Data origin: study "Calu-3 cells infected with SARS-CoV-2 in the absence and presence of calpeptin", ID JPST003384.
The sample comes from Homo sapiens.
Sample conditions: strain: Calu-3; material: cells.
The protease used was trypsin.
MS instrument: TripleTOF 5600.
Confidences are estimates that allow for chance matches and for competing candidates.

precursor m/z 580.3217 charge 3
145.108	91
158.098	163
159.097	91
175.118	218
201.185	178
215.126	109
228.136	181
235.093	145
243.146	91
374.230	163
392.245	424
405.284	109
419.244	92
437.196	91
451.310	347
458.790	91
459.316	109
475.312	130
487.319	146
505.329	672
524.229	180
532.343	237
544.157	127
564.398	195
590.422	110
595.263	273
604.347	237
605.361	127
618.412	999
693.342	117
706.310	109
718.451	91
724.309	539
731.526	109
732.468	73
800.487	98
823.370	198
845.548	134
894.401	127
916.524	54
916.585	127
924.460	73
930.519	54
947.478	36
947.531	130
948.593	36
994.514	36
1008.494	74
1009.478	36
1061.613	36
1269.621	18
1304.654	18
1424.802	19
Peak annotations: y1 (175.12); y3 (437.20); y4 (524.23); y5 (595.26); y6 (724.31); y7 (823.37); y8 (894.40); b1 (392.25); b2 (505.33); b3 (618.41); b5 (845.55); b6 (916.59); y6-H2O (706.31); b2-H2O (487.32); a3 (590.42)
Best hit: (itraq8)-SLLINAVEASC(mmts)IR (confident, 99%)
Modified residues: an iTRAQ 8-plex tag on the N-terminus and methylthio (MMTS) blocking on C11
Elemental formula: C67[13C]7H131N20[15N]O22S2
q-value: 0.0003
Neutral mass: 1737.943 Da
Residues whose order the peaks leave open: I4-N5, C11-I12